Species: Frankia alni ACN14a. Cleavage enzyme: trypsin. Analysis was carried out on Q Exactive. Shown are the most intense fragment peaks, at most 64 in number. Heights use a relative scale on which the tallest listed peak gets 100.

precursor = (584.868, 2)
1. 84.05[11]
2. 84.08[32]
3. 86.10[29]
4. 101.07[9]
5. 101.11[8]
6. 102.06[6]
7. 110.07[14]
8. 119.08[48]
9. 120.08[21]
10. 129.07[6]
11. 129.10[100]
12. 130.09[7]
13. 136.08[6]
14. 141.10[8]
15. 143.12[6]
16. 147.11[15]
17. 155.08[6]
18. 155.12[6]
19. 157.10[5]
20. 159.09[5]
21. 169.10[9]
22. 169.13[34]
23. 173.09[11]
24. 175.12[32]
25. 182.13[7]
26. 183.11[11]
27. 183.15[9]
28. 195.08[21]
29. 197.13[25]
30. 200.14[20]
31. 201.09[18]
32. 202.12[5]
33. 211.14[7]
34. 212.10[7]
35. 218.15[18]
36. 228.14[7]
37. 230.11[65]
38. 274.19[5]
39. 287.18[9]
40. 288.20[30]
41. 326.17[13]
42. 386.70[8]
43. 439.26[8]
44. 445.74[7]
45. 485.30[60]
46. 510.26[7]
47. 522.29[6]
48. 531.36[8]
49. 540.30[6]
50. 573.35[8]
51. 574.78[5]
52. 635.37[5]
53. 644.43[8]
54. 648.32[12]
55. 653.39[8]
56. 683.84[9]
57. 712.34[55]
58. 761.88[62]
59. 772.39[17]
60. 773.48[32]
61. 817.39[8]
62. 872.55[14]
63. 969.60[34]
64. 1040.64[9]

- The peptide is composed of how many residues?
  It has 11 residues.

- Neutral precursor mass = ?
  That works out to 1167.721 Da: (m/z − 1.00728) × 2.

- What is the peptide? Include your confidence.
  1. KAPVEITLVAK: very high

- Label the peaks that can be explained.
  imm E-H2O at 84.05, imm K-NH3 at 84.08, imm L/I at 86.10, a1 at 101.11, imm E at 102.06, y1-H2O at 129.10, y1-NH3 at 130.09, y1 at 147.11, b2-H2O at 182.13, b2-NH3 at 183.11, b2 at 200.14, y2 at 218.15, int. PVE at 326.17, int. PVEI at 439.26, y9++ at 485.30, y5 at 531.36, int. PVEIT at 540.30, y6 at 644.43, int. PVEITL at 653.39, y7 at 773.48, y8 at 872.55, y9 at 969.60, y10 at 1040.64

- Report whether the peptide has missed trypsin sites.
  It contains 1, located after K1.

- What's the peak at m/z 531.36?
  The peak at m/z 531.36 belongs to y5, i.e. the last 5 residues (TLVAK), charge 1+.